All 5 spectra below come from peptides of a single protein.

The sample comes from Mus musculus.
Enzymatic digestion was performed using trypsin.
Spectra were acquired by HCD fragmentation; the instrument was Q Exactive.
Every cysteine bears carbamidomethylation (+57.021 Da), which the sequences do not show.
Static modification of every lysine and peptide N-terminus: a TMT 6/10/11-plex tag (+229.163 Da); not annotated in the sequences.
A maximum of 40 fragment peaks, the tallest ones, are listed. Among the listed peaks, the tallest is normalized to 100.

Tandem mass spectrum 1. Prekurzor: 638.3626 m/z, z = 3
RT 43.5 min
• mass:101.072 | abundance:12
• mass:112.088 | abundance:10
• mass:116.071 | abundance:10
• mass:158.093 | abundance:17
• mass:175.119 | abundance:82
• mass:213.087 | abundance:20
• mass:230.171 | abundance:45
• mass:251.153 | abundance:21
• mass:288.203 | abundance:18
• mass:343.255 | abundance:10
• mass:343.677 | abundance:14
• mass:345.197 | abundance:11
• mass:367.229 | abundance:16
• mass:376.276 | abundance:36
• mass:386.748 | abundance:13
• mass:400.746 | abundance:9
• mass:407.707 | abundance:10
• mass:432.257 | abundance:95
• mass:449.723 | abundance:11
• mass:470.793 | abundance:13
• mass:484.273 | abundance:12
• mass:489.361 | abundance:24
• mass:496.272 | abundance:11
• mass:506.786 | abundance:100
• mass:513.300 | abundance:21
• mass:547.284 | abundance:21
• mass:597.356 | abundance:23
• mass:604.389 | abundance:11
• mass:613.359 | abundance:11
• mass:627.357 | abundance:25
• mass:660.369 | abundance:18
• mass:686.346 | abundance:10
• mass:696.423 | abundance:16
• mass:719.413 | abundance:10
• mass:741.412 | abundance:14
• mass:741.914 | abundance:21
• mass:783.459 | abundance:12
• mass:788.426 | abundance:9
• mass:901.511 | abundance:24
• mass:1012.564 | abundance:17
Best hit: DRIVSPDLQLDASVR
Estimated probability: 0.99
Also possible: nothing close
Matched peaks:
• mass:101.072 | abundance:12 | annotation:imm(Q)
• mass:112.088 | abundance:10 | annotation:imm(R-17)
• mass:116.071 | abundance:10 | annotation:unassigned
• mass:158.093 | abundance:17 | annotation:y(1)-17
• mass:175.119 | abundance:82 | annotation:y(1)
• mass:213.087 | abundance:20 | annotation:int PD
• mass:230.171 | abundance:45 | annotation:intact tag
• mass:251.153 | abundance:21 | annotation:b(2)^2
• mass:288.203 | abundance:18 | annotation:unassigned
• mass:343.255 | abundance:10 | annotation:unassigned
• mass:343.677 | abundance:14 | annotation:unassigned
• mass:345.197 | abundance:11 | annotation:b(1)
• mass:367.229 | abundance:16 | annotation:unassigned
• mass:376.276 | abundance:36 | annotation:unassigned
• mass:386.748 | abundance:13 | annotation:unassigned
• mass:400.746 | abundance:9 | annotation:b(5)^2
• mass:407.707 | abundance:10 | annotation:unassigned
• mass:432.257 | abundance:95 | annotation:y(4)
• mass:449.723 | abundance:11 | annotation:unassigned
• mass:470.793 | abundance:13 | annotation:unassigned
• mass:484.273 | abundance:12 | annotation:b(2)-17
• mass:489.361 | abundance:24 | annotation:unassigned
• mass:496.272 | abundance:11 | annotation:unassigned
• mass:506.786 | abundance:100 | annotation:b(7)^2
• mass:513.300 | abundance:21 | annotation:unassigned
• mass:547.284 | abundance:21 | annotation:y(5)
• mass:597.356 | abundance:23 | annotation:b(3)-17
• mass:604.389 | abundance:11 | annotation:unassigned
• mass:613.359 | abundance:11 | annotation:unassigned
• mass:627.357 | abundance:25 | annotation:b(9)^2
• mass:660.369 | abundance:18 | annotation:y(6)
• mass:686.346 | abundance:10 | annotation:unassigned
• mass:696.423 | abundance:16 | annotation:b(4)-17
• mass:719.413 | abundance:10 | annotation:unassigned
• mass:741.412 | abundance:14 | annotation:b(11)^2
• mass:741.914 | abundance:21 | annotation:b(11)^2 M+1
• mass:783.459 | abundance:12 | annotation:b(5)-17
• mass:788.426 | abundance:9 | annotation:y(7)
• mass:901.511 | abundance:24 | annotation:y(8)
• mass:1012.564 | abundance:17 | annotation:b(7)

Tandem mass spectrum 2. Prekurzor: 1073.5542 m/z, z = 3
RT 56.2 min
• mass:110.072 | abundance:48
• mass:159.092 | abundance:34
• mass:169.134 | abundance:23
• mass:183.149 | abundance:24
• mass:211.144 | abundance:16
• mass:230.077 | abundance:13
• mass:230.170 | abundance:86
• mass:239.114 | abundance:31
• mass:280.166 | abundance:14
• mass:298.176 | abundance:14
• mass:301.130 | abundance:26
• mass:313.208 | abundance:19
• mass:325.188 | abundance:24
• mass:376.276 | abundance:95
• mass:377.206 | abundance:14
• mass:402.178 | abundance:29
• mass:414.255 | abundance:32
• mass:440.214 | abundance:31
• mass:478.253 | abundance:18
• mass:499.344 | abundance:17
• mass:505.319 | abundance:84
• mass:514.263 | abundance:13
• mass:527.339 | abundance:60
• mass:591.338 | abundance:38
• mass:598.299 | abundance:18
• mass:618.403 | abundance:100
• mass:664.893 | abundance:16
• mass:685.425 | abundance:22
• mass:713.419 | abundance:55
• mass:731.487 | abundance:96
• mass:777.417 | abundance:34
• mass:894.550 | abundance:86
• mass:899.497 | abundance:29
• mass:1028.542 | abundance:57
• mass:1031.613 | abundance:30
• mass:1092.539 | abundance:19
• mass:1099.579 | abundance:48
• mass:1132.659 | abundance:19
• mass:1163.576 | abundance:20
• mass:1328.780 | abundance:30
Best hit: M[+15.9949]TLWWEAPLNDGCAPVTHYIIEK
Estimated probability: 0.99
Also possible: nothing close
Matched peaks:
• mass:110.072 | abundance:48 | annotation:imm(H)
• mass:159.092 | abundance:34 | annotation:imm(W)
• mass:169.134 | abundance:23 | annotation:unassigned
• mass:183.149 | abundance:24 | annotation:int PL-28
• mass:211.144 | abundance:16 | annotation:int PL
• mass:230.077 | abundance:13 | annotation:int ND
• mass:230.170 | abundance:86 | annotation:intact tag
• mass:239.114 | abundance:31 | annotation:int TH
• mass:280.166 | abundance:14 | annotation:int PVT-18
• mass:298.176 | abundance:14 | annotation:int PVT
• mass:301.130 | abundance:26 | annotation:int HY
• mass:313.208 | abundance:19 | annotation:unassigned
• mass:325.188 | abundance:24 | annotation:int PLN
• mass:376.276 | abundance:95 | annotation:y(1)
• mass:377.206 | abundance:14 | annotation:b(1)
• mass:402.178 | abundance:29 | annotation:int THY
• mass:414.255 | abundance:32 | annotation:b(2)-64
• mass:440.214 | abundance:31 | annotation:int PLND
• mass:478.253 | abundance:18 | annotation:b(2)
• mass:499.344 | abundance:17 | annotation:unassigned
• mass:505.319 | abundance:84 | annotation:y(2)
• mass:514.263 | abundance:13 | annotation:unassigned
• mass:527.339 | abundance:60 | annotation:b(3)-64
• mass:591.338 | abundance:38 | annotation:b(3)
• mass:598.299 | abundance:18 | annotation:int PVTHY
• mass:618.403 | abundance:100 | annotation:y(3)
• mass:664.893 | abundance:16 | annotation:y(9)^2
• mass:685.425 | abundance:22 | annotation:unassigned
• mass:713.419 | abundance:55 | annotation:b(4)-64
• mass:731.487 | abundance:96 | annotation:y(4)
• mass:777.417 | abundance:34 | annotation:b(4)
• mass:894.550 | abundance:86 | annotation:y(5)
• mass:899.497 | abundance:29 | annotation:b(5)-64
• mass:1028.542 | abundance:57 | annotation:y(16)^2
• mass:1031.613 | abundance:30 | annotation:y(6)
• mass:1092.539 | abundance:19 | annotation:b(6)
• mass:1099.579 | abundance:48 | annotation:b(7)-64
• mass:1132.659 | abundance:19 | annotation:y(7)
• mass:1163.576 | abundance:20 | annotation:b(7)
• mass:1328.780 | abundance:30 | annotation:y(9)

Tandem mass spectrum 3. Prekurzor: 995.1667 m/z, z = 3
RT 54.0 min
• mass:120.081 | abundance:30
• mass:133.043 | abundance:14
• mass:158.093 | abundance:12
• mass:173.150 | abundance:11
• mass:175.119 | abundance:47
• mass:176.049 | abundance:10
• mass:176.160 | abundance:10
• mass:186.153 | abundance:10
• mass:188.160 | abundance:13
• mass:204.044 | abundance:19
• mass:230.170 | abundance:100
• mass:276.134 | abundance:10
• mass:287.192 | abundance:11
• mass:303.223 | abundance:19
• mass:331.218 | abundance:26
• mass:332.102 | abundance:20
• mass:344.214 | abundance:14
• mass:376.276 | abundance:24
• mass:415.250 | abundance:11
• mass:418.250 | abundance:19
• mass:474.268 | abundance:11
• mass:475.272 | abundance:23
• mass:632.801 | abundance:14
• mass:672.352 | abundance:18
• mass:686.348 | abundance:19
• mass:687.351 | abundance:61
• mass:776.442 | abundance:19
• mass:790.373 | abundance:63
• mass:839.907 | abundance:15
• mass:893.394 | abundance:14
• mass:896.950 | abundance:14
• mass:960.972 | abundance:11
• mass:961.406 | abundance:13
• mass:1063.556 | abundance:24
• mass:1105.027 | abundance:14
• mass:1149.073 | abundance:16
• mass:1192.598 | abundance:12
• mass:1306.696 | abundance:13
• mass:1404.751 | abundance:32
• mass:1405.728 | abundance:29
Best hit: TSGPDCNFRVTDVIEGTEVQFQVR
Estimated probability: 0.99
Also possible: nothing close
Matched peaks:
• mass:120.081 | abundance:30 | annotation:imm(F)
• mass:133.043 | abundance:14 | annotation:imm(C(cam))
• mass:158.093 | abundance:12 | annotation:y(1)-17
• mass:173.150 | abundance:11 | annotation:unassigned
• mass:175.119 | abundance:47 | annotation:y(1)
• mass:176.049 | abundance:10 | annotation:unassigned
• mass:176.160 | abundance:10 | annotation:unassigned
• mass:186.153 | abundance:10 | annotation:unassigned
• mass:188.160 | abundance:13 | annotation:unassigned
• mass:204.044 | abundance:19 | annotation:unassigned
• mass:230.170 | abundance:100 | annotation:intact tag
• mass:276.134 | abundance:10 | annotation:int QF
• mass:287.192 | abundance:11 | annotation:unassigned
• mass:303.223 | abundance:19 | annotation:a(1)
• mass:331.218 | abundance:26 | annotation:b(1)
• mass:332.102 | abundance:20 | annotation:unassigned
• mass:344.214 | abundance:14 | annotation:unassigned
• mass:376.276 | abundance:24 | annotation:unassigned
• mass:415.250 | abundance:11 | annotation:unassigned
• mass:418.250 | abundance:19 | annotation:b(2)
• mass:474.268 | abundance:11 | annotation:unassigned
• mass:475.272 | abundance:23 | annotation:b(3)
• mass:632.801 | abundance:14 | annotation:b(9)^2
• mass:672.352 | abundance:18 | annotation:unassigned
• mass:686.348 | abundance:19 | annotation:unassigned
• mass:687.351 | abundance:61 | annotation:b(5)
• mass:776.442 | abundance:19 | annotation:y(6)
• mass:790.373 | abundance:63 | annotation:b(12)^2
• mass:839.907 | abundance:15 | annotation:b(13)^2
• mass:893.394 | abundance:14 | annotation:unassigned
• mass:896.950 | abundance:14 | annotation:unassigned
• mass:960.972 | abundance:11 | annotation:b(15)^2
• mass:961.406 | abundance:13 | annotation:unassigned
• mass:1063.556 | abundance:24 | annotation:y(9)
• mass:1105.027 | abundance:14 | annotation:unassigned
• mass:1149.073 | abundance:16 | annotation:y(19)^2
• mass:1192.598 | abundance:12 | annotation:y(10)
• mass:1306.696 | abundance:13 | annotation:unassigned
• mass:1404.751 | abundance:32 | annotation:y(12)
• mass:1405.728 | abundance:29 | annotation:unassigned

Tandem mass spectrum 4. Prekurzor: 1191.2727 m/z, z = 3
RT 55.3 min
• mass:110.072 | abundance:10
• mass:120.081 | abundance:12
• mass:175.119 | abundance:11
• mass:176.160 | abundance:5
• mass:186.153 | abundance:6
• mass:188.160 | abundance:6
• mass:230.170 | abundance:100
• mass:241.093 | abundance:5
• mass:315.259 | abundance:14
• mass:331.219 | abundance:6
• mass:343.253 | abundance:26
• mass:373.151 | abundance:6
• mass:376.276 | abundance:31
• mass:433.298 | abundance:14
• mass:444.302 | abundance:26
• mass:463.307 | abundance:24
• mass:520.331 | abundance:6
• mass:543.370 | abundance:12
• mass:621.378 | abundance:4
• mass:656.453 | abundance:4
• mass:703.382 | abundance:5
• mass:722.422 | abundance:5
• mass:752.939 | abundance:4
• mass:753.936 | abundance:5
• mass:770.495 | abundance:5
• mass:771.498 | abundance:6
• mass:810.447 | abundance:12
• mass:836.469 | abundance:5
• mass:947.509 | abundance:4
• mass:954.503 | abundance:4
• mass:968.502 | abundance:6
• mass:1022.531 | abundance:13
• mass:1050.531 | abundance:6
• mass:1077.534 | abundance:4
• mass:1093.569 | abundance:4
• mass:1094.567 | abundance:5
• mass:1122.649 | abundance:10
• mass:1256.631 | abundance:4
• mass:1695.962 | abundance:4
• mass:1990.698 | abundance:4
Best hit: LTVLNMMKDDEGEYAFYAGENTTSGK
Estimated probability: 0.99
Also possible: nothing close
Matched peaks:
• mass:110.072 | abundance:10 | annotation:unassigned
• mass:120.081 | abundance:12 | annotation:imm(F)
• mass:175.119 | abundance:11 | annotation:unassigned
• mass:176.160 | abundance:5 | annotation:unassigned
• mass:186.153 | abundance:6 | annotation:unassigned
• mass:188.160 | abundance:6 | annotation:unassigned
• mass:230.170 | abundance:100 | annotation:intact tag
• mass:241.093 | abundance:5 | annotation:unassigned
• mass:315.259 | abundance:14 | annotation:a(1)
• mass:331.219 | abundance:6 | annotation:unassigned
• mass:343.253 | abundance:26 | annotation:b(1)
• mass:373.151 | abundance:6 | annotation:unassigned
• mass:376.276 | abundance:31 | annotation:y(1)
• mass:433.298 | abundance:14 | annotation:y(2)
• mass:444.302 | abundance:26 | annotation:b(2)
• mass:463.307 | abundance:24 | annotation:unassigned
• mass:520.331 | abundance:6 | annotation:y(3)
• mass:543.370 | abundance:12 | annotation:b(3)
• mass:621.378 | abundance:4 | annotation:y(4)
• mass:656.453 | abundance:4 | annotation:b(4)
• mass:703.382 | abundance:5 | annotation:unassigned
• mass:722.422 | abundance:5 | annotation:y(5)
• mass:752.939 | abundance:4 | annotation:b(9)^2
• mass:753.936 | abundance:5 | annotation:unassigned
• mass:770.495 | abundance:5 | annotation:b(5)
• mass:771.498 | abundance:6 | annotation:unassigned
• mass:810.447 | abundance:12 | annotation:b(10)^2
• mass:836.469 | abundance:5 | annotation:y(6)
• mass:947.509 | abundance:4 | annotation:y(7)-18
• mass:954.503 | abundance:4 | annotation:unassigned
• mass:968.502 | abundance:6 | annotation:unassigned
• mass:1022.531 | abundance:13 | annotation:y(8)
• mass:1050.531 | abundance:6 | annotation:unassigned
• mass:1077.534 | abundance:4 | annotation:unassigned
• mass:1093.569 | abundance:4 | annotation:y(9)
• mass:1094.567 | abundance:5 | annotation:y(9) M+1
• mass:1122.649 | abundance:10 | annotation:unassigned
• mass:1256.631 | abundance:4 | annotation:y(10)
• mass:1695.962 | abundance:4 | annotation:unassigned
• mass:1990.698 | abundance:4 | annotation:unassigned

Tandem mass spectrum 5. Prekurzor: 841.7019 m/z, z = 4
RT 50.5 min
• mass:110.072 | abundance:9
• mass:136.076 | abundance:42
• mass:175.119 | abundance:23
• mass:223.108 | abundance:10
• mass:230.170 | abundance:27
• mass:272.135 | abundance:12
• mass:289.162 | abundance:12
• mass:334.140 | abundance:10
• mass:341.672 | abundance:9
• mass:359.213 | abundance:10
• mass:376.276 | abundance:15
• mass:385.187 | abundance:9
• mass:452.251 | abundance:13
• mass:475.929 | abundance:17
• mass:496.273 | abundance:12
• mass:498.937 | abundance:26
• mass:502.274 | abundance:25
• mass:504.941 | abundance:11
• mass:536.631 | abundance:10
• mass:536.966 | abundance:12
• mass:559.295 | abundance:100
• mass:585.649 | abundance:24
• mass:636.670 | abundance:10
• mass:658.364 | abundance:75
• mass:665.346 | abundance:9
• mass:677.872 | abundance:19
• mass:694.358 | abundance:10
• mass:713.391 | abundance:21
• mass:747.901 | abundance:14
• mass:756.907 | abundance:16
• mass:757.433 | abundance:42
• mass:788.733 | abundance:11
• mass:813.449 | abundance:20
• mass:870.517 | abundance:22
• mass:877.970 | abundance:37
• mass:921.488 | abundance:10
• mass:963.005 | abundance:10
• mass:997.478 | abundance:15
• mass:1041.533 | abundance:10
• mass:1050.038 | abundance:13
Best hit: EHGESLDKASIESTSSYTLLVVGNVNR
Estimated probability: 0.99
Also possible: nothing close
Matched peaks:
• mass:110.072 | abundance:9 | annotation:imm(H)
• mass:136.076 | abundance:42 | annotation:imm(Y)
• mass:175.119 | abundance:23 | annotation:y(1)
• mass:223.108 | abundance:10 | annotation:unassigned
• mass:230.170 | abundance:27 | annotation:intact tag
• mass:272.135 | abundance:12 | annotation:y(2)-17
• mass:289.162 | abundance:12 | annotation:y(2)
• mass:334.140 | abundance:10 | annotation:unassigned
• mass:341.672 | abundance:9 | annotation:b(4)^2
• mass:359.213 | abundance:10 | annotation:b(1)
• mass:376.276 | abundance:15 | annotation:unassigned
• mass:385.187 | abundance:9 | annotation:b(5)^2
• mass:452.251 | abundance:13 | annotation:b(8)^3
• mass:475.929 | abundance:17 | annotation:b(9)^3
• mass:496.273 | abundance:12 | annotation:b(2)
• mass:498.937 | abundance:26 | annotation:unassigned
• mass:502.274 | abundance:25 | annotation:y(4)
• mass:504.941 | abundance:11 | annotation:b(10)^3
• mass:536.631 | abundance:10 | annotation:unassigned
• mass:536.966 | abundance:12 | annotation:unassigned
• mass:559.295 | abundance:100 | annotation:y(5)
• mass:585.649 | abundance:24 | annotation:b(12)^3
• mass:636.670 | abundance:10 | annotation:unassigned
• mass:658.364 | abundance:75 | annotation:y(6)
• mass:665.346 | abundance:9 | annotation:unassigned
• mass:677.872 | abundance:19 | annotation:b(8)^2
• mass:694.358 | abundance:10 | annotation:unassigned
• mass:713.391 | abundance:21 | annotation:b(9)^2
• mass:747.901 | abundance:14 | annotation:b(10)-18^2
• mass:756.907 | abundance:16 | annotation:b(10)^2
• mass:757.433 | abundance:42 | annotation:y(7)
• mass:788.733 | abundance:11 | annotation:unassigned
• mass:813.449 | abundance:20 | annotation:b(11)^2
• mass:870.517 | abundance:22 | annotation:y(8)
• mass:877.970 | abundance:37 | annotation:b(12)^2
• mass:921.488 | abundance:10 | annotation:b(13)^2
• mass:963.005 | abundance:10 | annotation:b(14)-18^2
• mass:997.478 | abundance:15 | annotation:b(7)
• mass:1041.533 | abundance:10 | annotation:unassigned
• mass:1050.038 | abundance:13 | annotation:b(16)-18^2

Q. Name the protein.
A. Titin (Ttn, A2ASS6).